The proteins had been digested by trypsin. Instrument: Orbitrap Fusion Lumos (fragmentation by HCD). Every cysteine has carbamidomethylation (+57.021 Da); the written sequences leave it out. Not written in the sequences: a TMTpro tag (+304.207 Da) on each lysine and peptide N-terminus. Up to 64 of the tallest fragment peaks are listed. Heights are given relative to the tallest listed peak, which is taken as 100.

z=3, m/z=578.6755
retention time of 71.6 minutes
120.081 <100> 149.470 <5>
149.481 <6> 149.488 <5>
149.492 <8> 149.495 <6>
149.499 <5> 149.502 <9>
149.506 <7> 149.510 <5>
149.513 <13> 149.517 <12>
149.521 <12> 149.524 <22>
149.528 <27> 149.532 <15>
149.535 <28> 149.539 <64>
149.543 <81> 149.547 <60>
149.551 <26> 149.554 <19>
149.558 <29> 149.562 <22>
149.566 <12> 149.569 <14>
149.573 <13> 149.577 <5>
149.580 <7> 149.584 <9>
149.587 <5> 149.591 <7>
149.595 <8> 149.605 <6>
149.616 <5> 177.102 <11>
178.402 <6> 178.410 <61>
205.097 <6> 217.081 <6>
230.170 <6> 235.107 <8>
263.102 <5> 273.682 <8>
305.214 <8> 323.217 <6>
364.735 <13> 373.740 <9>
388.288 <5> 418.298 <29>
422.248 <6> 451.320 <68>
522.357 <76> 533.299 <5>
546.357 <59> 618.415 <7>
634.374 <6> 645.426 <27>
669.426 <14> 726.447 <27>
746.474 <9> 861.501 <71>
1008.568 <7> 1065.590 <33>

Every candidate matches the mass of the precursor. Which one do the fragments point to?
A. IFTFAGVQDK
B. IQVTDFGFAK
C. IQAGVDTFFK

IQVTDFGFAK, choice B.

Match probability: 0.90
Lower-ranked matches: LQVTDFGFAK [0.05]
Interpreted peaks, assuming the first: 451.320 = y1 | 522.357 = y2 | 669.426 = y3 | 726.447 = y4 | 418.298 = b1 | 546.357 = b2 | 645.426 = b3 | 746.474 = b4 | 861.501 = b5 | 1008.568 = b6 | 1065.590 = b7 | 177.102 = internal FG-CO | 205.097 = internal FG | 217.081 = internal TD | 235.107 = internal DF-CO | 263.102 = internal DF | 120.081 = imm. F | 305.214 = tag ion